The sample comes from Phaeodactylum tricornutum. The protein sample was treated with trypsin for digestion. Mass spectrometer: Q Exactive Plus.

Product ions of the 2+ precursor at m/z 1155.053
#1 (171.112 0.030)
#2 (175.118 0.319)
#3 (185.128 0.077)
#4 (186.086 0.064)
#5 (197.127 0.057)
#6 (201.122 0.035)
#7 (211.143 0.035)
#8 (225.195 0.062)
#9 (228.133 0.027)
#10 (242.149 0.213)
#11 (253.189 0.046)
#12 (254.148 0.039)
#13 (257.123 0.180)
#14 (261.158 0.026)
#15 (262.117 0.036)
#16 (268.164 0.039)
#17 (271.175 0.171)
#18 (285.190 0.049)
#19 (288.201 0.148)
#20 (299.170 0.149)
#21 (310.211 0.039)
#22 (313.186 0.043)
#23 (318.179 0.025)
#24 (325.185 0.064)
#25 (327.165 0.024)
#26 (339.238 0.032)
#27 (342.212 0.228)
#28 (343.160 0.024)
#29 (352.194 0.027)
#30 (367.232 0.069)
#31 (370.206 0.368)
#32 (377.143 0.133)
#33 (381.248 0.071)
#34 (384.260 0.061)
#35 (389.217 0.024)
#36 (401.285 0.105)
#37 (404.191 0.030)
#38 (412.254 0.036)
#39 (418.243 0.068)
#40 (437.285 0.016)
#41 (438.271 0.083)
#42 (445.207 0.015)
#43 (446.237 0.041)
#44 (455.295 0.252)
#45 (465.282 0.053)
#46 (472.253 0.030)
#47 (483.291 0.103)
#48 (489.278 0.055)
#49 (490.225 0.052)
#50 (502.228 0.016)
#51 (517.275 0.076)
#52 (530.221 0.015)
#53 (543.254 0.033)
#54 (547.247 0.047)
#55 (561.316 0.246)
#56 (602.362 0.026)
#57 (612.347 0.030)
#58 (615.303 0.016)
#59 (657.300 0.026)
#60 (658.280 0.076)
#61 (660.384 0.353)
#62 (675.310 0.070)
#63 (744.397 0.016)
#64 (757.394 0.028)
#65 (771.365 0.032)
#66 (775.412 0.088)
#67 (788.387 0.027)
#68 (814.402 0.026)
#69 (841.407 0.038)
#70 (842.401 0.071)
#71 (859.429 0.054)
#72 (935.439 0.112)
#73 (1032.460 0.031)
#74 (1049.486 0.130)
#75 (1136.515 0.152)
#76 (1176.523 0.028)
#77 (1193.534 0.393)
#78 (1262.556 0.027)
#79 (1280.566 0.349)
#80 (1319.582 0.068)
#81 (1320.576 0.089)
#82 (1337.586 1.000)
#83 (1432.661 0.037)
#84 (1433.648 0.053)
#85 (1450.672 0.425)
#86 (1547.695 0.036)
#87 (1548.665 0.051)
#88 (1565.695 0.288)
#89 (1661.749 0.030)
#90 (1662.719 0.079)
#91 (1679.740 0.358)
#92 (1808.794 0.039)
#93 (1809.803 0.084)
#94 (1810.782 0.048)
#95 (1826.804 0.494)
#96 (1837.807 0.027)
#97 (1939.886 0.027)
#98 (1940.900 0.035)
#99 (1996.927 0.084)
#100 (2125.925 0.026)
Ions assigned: 171.11 internal IG, 175.12 y1+, 185.13 b2+, 186.09 internal GAG, 242.15 b3+, 261.16 internal IF, 262.12 internal FN, 271.18 y2-NH3+, 285.19 a4+, 288.20 y2+, 299.17 internal IGAG, 313.19 b4+, 318.18 internal GIF, 342.21 a5+, 343.16 internal NDL, 352.19 b5-H2O+, 370.21 b5+, 377.14 internal FND, 384.26 y3-NH3+, 389.22 internal AGIF, 401.29 y3+, 455.30 a6+, 465.28 b6-H2O+, 483.29 b6+, 490.23 internal IFND, 561.32 y4+, 612.35 b7-H2O+, 660.38 y5+, 744.40 b8+, 757.39 y6-H2O+, 775.41 y6+, 842.40 b9-NH3+, 859.43 b9+, 935.44 y7+, 1032.46 y8-NH3+, 1049.49 y8+, 1136.52 y9+, 1193.53 y10+, 1262.56 y11-H2O+, 1280.57 y11+, 1319.58 y12-H2O+, 1320.58 y12-H2O+ iso1, 1337.59 y12+, 1432.66 y13-H2O+, 1433.65 y13-NH3+, 1450.67 y13+, 1547.70 y14-H2O+, 1548.67 y14-NH3+, 1565.70 y14+, 1662.72 y15-NH3+, 1679.74 y15+, 1808.79 y16-H2O+, 1826.80 y16+, 1939.89 y17+, 1940.90 y17+ iso1, 1996.93 y18+
Peptide candidates: {"AIGAGIFNDLGSGSNC(+57.02)DVC(+57.02)IIR": "99%"}
Modified residues: carbamidomethylation on C16 and carbamidomethylation on C19
Elemental formula: C96H157N29O33S2
Calculated monoisotopic mass: 2308.0940 Da
Share of listed intensity explained: 80%
Taxon: Phaeodactylum tricornutum
Measured neutral mass: 2308.091 Da
Order taken from the database: A1-I2